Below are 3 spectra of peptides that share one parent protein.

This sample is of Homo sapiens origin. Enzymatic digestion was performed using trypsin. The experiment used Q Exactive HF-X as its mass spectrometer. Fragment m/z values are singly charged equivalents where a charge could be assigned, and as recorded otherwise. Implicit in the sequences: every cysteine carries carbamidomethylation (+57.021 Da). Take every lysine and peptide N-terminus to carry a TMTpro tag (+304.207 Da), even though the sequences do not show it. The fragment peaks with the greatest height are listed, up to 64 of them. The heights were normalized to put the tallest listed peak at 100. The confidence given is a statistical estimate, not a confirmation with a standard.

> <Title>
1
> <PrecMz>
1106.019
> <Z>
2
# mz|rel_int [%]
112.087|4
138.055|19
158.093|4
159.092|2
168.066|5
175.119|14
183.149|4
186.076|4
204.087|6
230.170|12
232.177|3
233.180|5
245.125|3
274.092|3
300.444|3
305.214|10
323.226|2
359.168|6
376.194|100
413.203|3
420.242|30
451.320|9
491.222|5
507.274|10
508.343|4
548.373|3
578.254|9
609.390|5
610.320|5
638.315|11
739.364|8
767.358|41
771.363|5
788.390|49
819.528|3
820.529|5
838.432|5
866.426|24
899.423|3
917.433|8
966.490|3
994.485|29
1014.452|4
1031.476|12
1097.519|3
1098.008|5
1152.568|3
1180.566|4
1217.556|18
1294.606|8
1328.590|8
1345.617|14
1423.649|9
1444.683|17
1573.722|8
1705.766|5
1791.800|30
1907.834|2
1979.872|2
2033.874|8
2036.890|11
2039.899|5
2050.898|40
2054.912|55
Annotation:
175.119,y(1)+
376.194,y(4)+
491.222,y(5)+
578.254,y(6)+
788.390,y(8)+
917.433,y(9)+
1031.476,y(10)+
1217.556,y(11)+
1345.617,y(12)+
1444.683,y(13)+
1573.722,y(14)+
1791.800,y(16)+
420.242,b(1)+
507.274,b(2)+
638.315,b(3)+
767.358,b(4)+
866.426,b(5)+
994.485,b(6)+
1180.566,b(7)+
1294.606,b(8)+
1423.649,b(9)+
158.093,y(1)-NH3+
245.125,y(2)-NH3+
359.168,y(4)-NH3+
771.363,y(8)-NH3+
899.423,y(9)-H2O+
1014.452,y(10)-NH3+
1328.590,y(12)-NH3+
610.320,a(3)+
739.364,a(4)+
838.432,a(5)+
966.490,a(6)+
1152.568,a(7)+
413.203,PISD internal
112.087,imm R-NH3
159.092,imm W
305.214,intact tag
Candidates:
1. DSMEVQWNEPISDGGSR (prob. 0.99)

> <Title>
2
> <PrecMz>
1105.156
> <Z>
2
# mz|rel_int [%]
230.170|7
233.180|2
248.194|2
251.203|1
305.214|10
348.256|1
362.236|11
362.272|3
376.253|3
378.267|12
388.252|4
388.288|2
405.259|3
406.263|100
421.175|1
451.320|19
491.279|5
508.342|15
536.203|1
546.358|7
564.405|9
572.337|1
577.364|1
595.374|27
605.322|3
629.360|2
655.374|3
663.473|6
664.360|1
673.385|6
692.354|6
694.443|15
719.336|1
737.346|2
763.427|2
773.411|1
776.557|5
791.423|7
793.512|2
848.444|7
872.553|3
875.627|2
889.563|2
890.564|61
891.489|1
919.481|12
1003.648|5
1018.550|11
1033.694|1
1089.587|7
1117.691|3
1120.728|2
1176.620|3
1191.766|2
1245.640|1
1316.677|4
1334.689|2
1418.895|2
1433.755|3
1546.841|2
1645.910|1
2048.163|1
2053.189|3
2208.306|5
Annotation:
451.320,y(1)+
564.405,y(2)+
663.473,y(3)+
776.557,y(4)+
875.627,y(5)+
1033.694,y(7)+
1120.728,y(8)+
1191.766,y(9)+
1418.895,y(12)+
376.253,b(1)+
491.279,b(2)+
605.322,b(3)+
692.354,b(4)+
791.423,b(5)+
848.444,b(6)+
919.481,b(7)+
1018.550,b(8)+
1089.587,b(9)+
1176.620,b(10)+
1334.689,b(12)+
1433.755,b(13)+
1546.841,b(14)+
1645.910,b(15)+
773.411,b(5)-H2O+
1245.640,b(11)-H2O+
1316.677,b(12)-H2O+
348.256,a(1)+
664.360,a(4)+
763.427,a(5)+
891.489,a(7)+
305.214,intact tag
Candidates:
1. ADNSVGAVASSAVLVIK (prob. 0.99)

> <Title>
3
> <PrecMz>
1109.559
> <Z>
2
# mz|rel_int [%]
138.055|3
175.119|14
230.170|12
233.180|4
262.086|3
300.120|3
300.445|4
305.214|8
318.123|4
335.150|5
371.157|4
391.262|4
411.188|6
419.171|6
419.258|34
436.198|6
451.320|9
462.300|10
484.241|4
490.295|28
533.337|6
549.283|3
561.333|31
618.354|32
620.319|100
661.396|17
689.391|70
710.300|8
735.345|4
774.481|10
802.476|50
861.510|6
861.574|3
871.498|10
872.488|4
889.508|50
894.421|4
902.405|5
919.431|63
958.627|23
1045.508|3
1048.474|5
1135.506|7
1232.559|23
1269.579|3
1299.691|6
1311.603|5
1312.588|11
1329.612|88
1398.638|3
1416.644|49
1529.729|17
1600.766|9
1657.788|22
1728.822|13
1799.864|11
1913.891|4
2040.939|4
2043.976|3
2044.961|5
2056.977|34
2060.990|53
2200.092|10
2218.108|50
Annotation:
175.119,y(1)+
335.150,y(2)+
436.198,y(3)+
549.283,y(4)+
620.319,y(5)+
735.345,y(6)+
919.431,y(8)+
1048.474,y(9)+
1135.506,y(10)+
1232.559,y(11)+
1329.612,y(12)+
1416.644,y(13)+
1529.729,y(14)+
1600.766,y(15)+
1657.788,y(16)+
1728.822,y(17)+
1799.864,y(18)+
419.258,b(1)+
490.295,b(2)+
561.333,b(3)+
618.354,b(4)+
689.391,b(5)+
802.476,b(6)+
889.508,b(7)+
1299.691,b(11)+
318.123,y(2)-NH3+
419.171,y(3)-NH3+
902.405,y(8)-NH3+
1311.603,y(12)-H2O+
1312.588,y(12)-NH3+
1398.638,y(13)-H2O+
871.498,b(7)-H2O+
872.488,b(7)-NH3+
391.262,a(1)+
462.300,a(2)+
533.337,a(3)+
661.396,a(5)+
774.481,a(6)+
861.510,a(7)+
2218.108,precursor+
262.086,TC internal
300.120,PSD internal
371.157,PSDA internal
411.188,PPSE internal
484.241,PSDAI internal
305.214,intact tag
Candidates:
1. NAAGAISPPSEPSDAITCR (prob. 0.99)

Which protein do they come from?
Titin (TTN, Q8WZ42).